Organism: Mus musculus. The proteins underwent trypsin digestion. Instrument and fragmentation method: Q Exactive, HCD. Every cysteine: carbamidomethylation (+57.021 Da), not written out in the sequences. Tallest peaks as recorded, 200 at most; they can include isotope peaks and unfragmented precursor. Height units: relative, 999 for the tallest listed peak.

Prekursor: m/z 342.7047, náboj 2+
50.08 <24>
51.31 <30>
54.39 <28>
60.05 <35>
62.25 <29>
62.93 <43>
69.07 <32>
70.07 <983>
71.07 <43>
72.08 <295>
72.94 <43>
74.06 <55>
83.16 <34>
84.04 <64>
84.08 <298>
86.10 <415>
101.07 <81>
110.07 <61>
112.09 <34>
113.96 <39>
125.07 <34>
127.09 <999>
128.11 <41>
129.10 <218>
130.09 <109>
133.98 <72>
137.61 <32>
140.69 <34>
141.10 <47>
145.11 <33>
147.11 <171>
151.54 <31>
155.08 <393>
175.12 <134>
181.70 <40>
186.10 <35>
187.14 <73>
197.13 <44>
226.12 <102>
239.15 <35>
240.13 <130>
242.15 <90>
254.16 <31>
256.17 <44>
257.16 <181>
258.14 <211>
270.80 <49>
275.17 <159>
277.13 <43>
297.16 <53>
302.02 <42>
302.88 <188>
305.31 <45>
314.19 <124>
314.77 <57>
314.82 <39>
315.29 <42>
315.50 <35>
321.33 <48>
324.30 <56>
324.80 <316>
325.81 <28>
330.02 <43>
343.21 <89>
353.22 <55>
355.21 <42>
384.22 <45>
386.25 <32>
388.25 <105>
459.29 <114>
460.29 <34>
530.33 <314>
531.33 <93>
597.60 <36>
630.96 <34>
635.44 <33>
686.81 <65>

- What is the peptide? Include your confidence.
  GPAAIQK
Estimated probability: 99%

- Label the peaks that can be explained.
  70.07  immonium P
71.07  immonium P isotope
84.04  immonium Q-NH3
84.08  immonium K-NH3
86.10  immonium L/I
101.07  immonium Q
127.09  a_2
129.10  y_1-H2O
130.09  y_1-NH3
147.11  y_1
155.08  b_2
226.12  b_3
240.13  PAA internal
242.15  IQ internal
256.17  AAI internal
257.16  y_2-H2O
258.14  y_2-NH3
275.17  y_2
297.16  b_4
314.19  y_6^2
353.22  PAAI internal
384.22  AAIQ internal
388.25  y_3
459.29  y_4
530.33  y_5
531.33  y_5 isotope

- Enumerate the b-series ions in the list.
  b2, b3 and b4.

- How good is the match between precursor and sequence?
  Taking 342.7056 as the calculated m/z, the error equals -2.6 ppm.

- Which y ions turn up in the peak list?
  y1, y2, y3, y4, y5 and y6.

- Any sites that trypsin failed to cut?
  No missed sites.